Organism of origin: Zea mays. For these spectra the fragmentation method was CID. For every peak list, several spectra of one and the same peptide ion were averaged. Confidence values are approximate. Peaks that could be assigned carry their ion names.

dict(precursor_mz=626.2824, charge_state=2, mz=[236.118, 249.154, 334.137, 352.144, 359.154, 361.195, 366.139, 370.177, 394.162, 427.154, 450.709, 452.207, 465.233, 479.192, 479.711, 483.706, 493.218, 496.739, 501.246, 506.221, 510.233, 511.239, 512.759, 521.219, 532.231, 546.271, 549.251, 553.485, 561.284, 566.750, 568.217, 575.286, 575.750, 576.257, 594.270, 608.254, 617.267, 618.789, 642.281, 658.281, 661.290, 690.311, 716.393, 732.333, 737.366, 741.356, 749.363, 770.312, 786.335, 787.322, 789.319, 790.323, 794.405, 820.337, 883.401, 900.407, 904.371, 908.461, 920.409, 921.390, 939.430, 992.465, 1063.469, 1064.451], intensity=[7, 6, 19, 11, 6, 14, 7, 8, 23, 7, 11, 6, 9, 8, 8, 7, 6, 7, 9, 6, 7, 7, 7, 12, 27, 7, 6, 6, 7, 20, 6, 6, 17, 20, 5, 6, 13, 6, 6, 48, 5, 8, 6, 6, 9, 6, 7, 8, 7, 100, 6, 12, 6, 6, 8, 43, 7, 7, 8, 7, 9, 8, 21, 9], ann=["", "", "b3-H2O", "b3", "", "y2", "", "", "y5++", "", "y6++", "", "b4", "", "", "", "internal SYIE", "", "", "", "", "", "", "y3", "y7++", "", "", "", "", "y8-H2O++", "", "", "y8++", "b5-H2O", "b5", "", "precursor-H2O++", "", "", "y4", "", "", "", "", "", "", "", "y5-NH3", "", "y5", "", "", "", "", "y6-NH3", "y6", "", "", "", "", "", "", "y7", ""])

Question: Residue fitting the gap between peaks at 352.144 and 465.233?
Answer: The difference is 113.089, which corresponds to leucine or isoleucine (L/I), residue mass 113.084.

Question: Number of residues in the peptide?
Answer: 9 residues in total.

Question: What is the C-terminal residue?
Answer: It is arginine (R).

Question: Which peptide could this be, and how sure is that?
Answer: TSYIEHC(cam)WR
Confidence in the match: 0.99

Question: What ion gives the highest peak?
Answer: The peak at m/z 787.322 comes from y5, that is, the last 5 residues (EHCWR), charge 1+.

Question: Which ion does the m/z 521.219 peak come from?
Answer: m/z 521.219 is due to y3, that is, the last 3 residues (CWR), charge 1+.

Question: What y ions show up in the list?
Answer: y2, y3, y4, y5, y6, y7 and y8.